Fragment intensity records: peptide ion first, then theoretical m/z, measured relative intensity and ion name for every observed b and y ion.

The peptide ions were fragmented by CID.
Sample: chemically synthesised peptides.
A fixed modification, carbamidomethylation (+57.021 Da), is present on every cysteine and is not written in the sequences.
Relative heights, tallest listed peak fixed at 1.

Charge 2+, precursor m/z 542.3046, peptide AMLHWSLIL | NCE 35
[
203.0849 0.02 = b2
227.1176 0.03 = b4^2
245.1860 0.29 = y2
316.1689 0.01 = b3
358.2700 0.03 = y3
363.6732 0.02 = b6^2
384.7238 0.02 = y6^2
420.2153 0.14 = b7^2
441.2658 0.01 = y7^2
445.3021 0.03 = y4
453.2278 0.09 = b4
476.7573 1.00 = b8^2
506.7860 0.04 = y8^2
631.3813 0.04 = y5
639.3072 0.05 = b5
726.3392 0.04 = b6
768.4403 0.03 = y6
839.4233 0.84 = b7
881.5244 0.07 = y7
952.5073 0.59 = b8
]

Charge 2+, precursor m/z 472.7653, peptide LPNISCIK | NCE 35
[
211.1441 0.04 = b2
325.1870 0.04 = b3
367.6969 0.02 = y6^2
416.2233 1.00 = y7^2
420.2275 0.02 = y3
438.2711 0.06 = b4
507.2596 0.17 = y4
620.3436 0.06 = y5
734.3865 0.23 = y6
798.4178 0.02 = b7
831.4393 0.10 = y7
]

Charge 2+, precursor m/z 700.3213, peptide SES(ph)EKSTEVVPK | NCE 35
[
217.0819 0.04 = b2
244.1656 1.00 = y2
343.2340 0.17 = y3
384.0803 0.05 = b3
415.1524 0.13 = b7^2
442.3024 0.27 = y4
444.2635 0.03 = y8^2
508.7848 0.14 = y9^2
513.1229 0.03 = b4
529.2079 0.04 = b9^2
571.3450 0.07 = y5
578.7421 0.05 = b10^2
592.2839 0.37 = y10^2
627.2685 0.11 = b11^2
641.2178 0.07 = b5
656.8052 0.08 = y11^2
672.3926 0.13 = y6
728.2498 0.02 = b6
759.4247 0.34 = y7
829.2975 0.01 = b7
887.5197 0.21 = y8
958.3401 0.12 = b8
1016.5623 0.33 = y9
1057.4086 0.12 = b9
1156.4769 0.73 = b10
1183.5607 0.03 = y10
1253.5297 0.01 = b11
]

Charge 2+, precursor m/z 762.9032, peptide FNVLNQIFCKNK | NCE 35
[
261.1557 0.13 = y2
262.1186 0.52 = b2
361.1870 0.37 = b3
389.2507 0.13 = y3
469.2498 0.05 = y7^2
474.2711 0.07 = b4
526.2713 0.13 = y8^2
549.2814 0.40 = y4
582.8134 0.33 = y9^2
588.3140 0.09 = b5
632.3475 0.65 = y10^2
689.3690 0.30 = y11^2
696.3497 0.73 = y5
716.3726 0.18 = b6
809.4338 0.41 = y6
829.4567 0.14 = b7
937.4924 0.28 = y7
976.5251 0.09 = b8
1051.5353 1.00 = y8
1136.5558 0.06 = b9
1164.6194 0.61 = y9
1263.6877 0.16 = y10
1264.6506 0.15 = b10
1377.7307 0.01 = y11
1378.6936 0.10 = b11
]

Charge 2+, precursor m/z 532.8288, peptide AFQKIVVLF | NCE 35
[
166.0863 0.28 = y1
219.1128 0.13 = b2
279.1703 0.56 = y2
294.6788 0.02 = b5^2
347.1714 0.08 = b3
378.2387 0.48 = y3
393.7473 0.09 = b7^2
423.7760 0.15 = y7^2
450.2893 1.00 = b8^2
475.2664 0.05 = b4
477.3072 0.10 = y4
497.3102 0.04 = y8^2
588.3504 0.11 = b5
590.3912 0.04 = y5
687.4188 0.87 = b6
718.4861 0.14 = y6
786.4872 0.96 = b7
846.5447 0.29 = y7
899.5713 0.97 = b8
]